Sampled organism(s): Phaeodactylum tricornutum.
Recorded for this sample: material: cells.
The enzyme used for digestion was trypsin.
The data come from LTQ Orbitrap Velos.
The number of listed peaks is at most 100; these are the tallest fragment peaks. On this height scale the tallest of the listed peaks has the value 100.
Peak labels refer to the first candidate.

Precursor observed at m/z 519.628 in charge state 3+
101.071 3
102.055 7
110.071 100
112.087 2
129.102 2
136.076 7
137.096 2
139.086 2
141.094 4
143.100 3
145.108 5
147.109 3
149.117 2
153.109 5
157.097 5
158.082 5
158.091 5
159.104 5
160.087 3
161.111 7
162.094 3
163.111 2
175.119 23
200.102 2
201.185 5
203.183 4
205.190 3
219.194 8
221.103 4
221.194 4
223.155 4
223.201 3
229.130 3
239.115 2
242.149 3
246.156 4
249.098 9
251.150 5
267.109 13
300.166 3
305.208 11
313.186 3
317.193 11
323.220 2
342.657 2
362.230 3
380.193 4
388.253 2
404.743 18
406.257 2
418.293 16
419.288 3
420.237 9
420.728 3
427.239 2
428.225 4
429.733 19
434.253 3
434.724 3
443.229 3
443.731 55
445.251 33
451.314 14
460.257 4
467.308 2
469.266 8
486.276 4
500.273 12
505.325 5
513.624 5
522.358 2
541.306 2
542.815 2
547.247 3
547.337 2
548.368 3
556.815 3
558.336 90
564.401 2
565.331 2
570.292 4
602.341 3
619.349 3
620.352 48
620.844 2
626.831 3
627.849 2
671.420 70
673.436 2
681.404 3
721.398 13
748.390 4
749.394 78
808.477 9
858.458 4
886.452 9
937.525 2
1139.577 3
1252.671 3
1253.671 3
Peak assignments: 175.119 (y1) | 246.156 (y2) | 317.193 (y3) | 445.251 (y4) | 558.336 (y5) | 671.420 (y6) | 808.477 (y7) | 404.743 (y7²⁺) | 937.525 (y8) | 469.266 (y8²⁺) | 1139.577 (y10) | 570.292 (y10²⁺) | 418.293 (b1) | 505.325 (b2) | 620.352 (b3) | 749.394 (b4) | 886.452 (b5) | 443.731 (b5²⁺) | 500.273 (b6²⁺) | 556.815 (b7²⁺) | 620.844 (b8²⁺) | 158.091 (y1-NH3) | 229.130 (y2-NH3) | 300.166 (y3-NH3) | 427.239 (y4-H2O) | 428.225 (y4-NH3) | 541.306 (y5-NH3) | 460.257 (y8-H2O²⁺) | 602.341 (b3-H2O) | 434.724 (b5-H2O²⁺) | 721.398 (a4) | 858.458 (a5) | 513.624 (prec-H2O³⁺) | 200.102 (internal QA) | 223.155 (internal HL-CO) | 239.115 (internal EH-CO) | 242.149 (internal LQ) | 249.098 (internal EH-H2O) | 251.150 (internal HL) | 267.109 (internal EH) | 313.186 (internal LQA) | 380.193 (internal EHL) | 101.071 (Q immonium) | 102.055 (E immonium) | 110.071 (H immonium) | 112.087 (R-NH3 immonium)
Candidate: [iTRAQ8plex]-LSDEHLLQAAR - confident, 99%
Molecular formula: C60[13C]7H113N20[15N]O21
Calculated mass: 1555.8625 Da
Share of listed intensity explained: 77%
Cleavages seen: 10 of 10
Organism: Phaeodactylum tricornutum